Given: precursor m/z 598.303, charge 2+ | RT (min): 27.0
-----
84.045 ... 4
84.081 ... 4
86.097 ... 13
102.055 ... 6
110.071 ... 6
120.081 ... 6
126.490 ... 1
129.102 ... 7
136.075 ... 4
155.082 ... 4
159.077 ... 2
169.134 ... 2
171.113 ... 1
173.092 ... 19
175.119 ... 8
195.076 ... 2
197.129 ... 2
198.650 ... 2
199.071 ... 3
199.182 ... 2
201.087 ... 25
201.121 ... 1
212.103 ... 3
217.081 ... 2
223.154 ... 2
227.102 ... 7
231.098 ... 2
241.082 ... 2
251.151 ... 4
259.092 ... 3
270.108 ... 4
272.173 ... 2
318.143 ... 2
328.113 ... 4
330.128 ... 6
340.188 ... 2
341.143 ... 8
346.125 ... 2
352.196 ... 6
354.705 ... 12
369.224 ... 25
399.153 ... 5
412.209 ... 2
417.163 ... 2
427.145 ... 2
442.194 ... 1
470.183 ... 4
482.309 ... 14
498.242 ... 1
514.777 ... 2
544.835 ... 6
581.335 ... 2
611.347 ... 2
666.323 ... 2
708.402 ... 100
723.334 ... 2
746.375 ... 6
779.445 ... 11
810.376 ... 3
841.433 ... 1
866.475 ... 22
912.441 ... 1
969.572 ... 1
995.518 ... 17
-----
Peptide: AEESAPELPPR
Certainty: 99%
Modified residues: none
Calculated mass: 1194.5881 Da
Explained intensity: 77%
Cleavages seen: 9 of 10
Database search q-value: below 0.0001
Source protein: MINDY deubiquitinase domain-containing protein (SMACR_04097, A0A8S8ZK77)
Residues: 394-404
Neutral mass: 1194.591 Da
Peak annotations: 84.045: imm(E-H2O); 86.097: imm(L/I); 102.055: imm(E); 159.077: internal SA; 173.092: a(2)+; 175.119: y(1)+; 199.071: internal ES-H2O; 201.087: b(2)+; 217.081: internal ES; 227.102: internal PE; 231.098: internal EE-CO; 241.082: internal EE-H2O; 259.092: internal EE; 272.173: y(2)+; 328.113: internal EES-H2O; 330.128: b(3)+; 340.188: internal PEL; 346.125: internal EES; 352.196: y(3)-NH3+; 354.705: y(6)++; 369.224: y(3)+; 399.153: b(4)-H2O+; 417.163: b(4)+; 470.183: b(5)-H2O+; 482.309: y(4)+; 611.347: y(5)+; 708.402: y(6)+; 779.445: y(7)+; 866.475: y(8)+; 995.518: y(9)+

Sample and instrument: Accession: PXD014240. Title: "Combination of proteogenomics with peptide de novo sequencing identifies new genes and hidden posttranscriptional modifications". Organism of origin: Sordaria macrospora. Recorded for this sample: strain: R19027 (wild type); genotype: wild type; genome: PRJNA391581; material: mycelium; time: 7 days; medium: BMM liquid medium; method: trypsin digestion, pH 8. For digestion, trypsin was used.